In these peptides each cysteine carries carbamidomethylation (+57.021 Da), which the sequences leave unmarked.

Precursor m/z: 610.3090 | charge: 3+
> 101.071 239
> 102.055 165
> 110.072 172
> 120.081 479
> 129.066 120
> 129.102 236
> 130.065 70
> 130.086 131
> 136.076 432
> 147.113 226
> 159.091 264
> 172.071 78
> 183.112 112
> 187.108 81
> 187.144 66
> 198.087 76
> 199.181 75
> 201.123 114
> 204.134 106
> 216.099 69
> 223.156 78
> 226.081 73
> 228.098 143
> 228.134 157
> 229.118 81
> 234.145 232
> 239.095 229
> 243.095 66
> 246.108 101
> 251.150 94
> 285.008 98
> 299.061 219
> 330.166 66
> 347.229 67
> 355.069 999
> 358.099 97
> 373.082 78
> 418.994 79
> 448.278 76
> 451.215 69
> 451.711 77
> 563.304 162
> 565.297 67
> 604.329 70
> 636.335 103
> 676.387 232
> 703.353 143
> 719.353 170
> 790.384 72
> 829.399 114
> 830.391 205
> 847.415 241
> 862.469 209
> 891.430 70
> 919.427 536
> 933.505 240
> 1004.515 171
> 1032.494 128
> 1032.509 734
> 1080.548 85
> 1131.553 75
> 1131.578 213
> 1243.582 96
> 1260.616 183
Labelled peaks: 147.113: y1 | 234.145: y2 | 347.229: y3 | 448.278: y4 | 563.304: y5 | 676.387: y6 | 862.469: y7 | 933.505: y8 | 1080.548: y9 | 129.066: b2 | 228.134: b3 | 129.102: y1-H2O | 130.086: y1-NH3 | 101.071: a2 | 228.098: SSA-H2O internal | 246.108: SSA internal | 330.166: LDT internal | 136.076: Imm-Y | 159.091: Imm-W
Candidate peptides: {"GAVSSALYM(+15.99)AWLDTLSK": "confident"}
Calculated monoisotopic mass: 1827.9077 Da
Precursor error: -1.4 ppm
Explained intensity: 32%
Bond coverage: 11 of 16
Protein: Solute carrier family 12 member 2 (slc12a2, A0A0G2KTI4)
Location: 1100-1116
Species: Danio rerio
Residues the ladder does not order: G1-A2, S4-Y8

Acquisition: Sample: Danio rerio. 25 larval heads lysed in LYSE buffer with beads and sonication; iST kit (PreOmics) digestion; C18 nano-LC (Ultimate 3000 RSLCnano) on Q Exactive, HCD; MaxQuant label-free quantification. The protease used was trypsin. Run on Q Exactive. These are deconvoluted peaks, so an ion of higher charge, the precursor included, can appear at its 1+ m/z.